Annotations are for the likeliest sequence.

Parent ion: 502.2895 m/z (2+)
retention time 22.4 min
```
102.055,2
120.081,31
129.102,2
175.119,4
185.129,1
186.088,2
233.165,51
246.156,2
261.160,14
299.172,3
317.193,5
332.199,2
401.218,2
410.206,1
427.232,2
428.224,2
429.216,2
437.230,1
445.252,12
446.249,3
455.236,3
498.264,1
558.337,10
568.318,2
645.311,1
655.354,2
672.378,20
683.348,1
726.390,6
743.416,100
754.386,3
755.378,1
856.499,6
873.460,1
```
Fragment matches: 175.119 is y1+ +R, 246.156 is y2+ +A, 317.193 is y3+ +A, 445.252 is y4+ +Q, 558.337 is y5+ +L, 672.378 is y6+ +N, 743.416 is y7+ +A, 856.499 is y8+ +I, 261.160 is b2+ +FI, 332.199 is b3+ +A, 655.354 is y6-NH3+, 726.390 is y7-NH3+, 429.216 is b4-NH3+, 233.165 is a2+, 185.129 is int IA, 186.088 is int AN, 299.172 is int IAN, 427.232 is int ANLQ, 120.081 is imm. F
Likeliest peptide: FIANLQAAR
Match confidence: almost certain, 99%
Backbone bonds with an ion: 8 of 8 | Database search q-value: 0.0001 | Neutral mass: 1002.564 Da | Order not fixed by the main ion series: none

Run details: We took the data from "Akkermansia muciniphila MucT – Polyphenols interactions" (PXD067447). The specimen is from Akkermansia muciniphila ATCC BAA-835. Recorded for this sample: strain: MucT (ATCC BAA-835); material: cells; medium: basal medium; treatment: vehicle control; time: 12 h. Enzyme: trypsin. Fragment spectra were generated by HCD and measured on Orbitrap Exploris 480.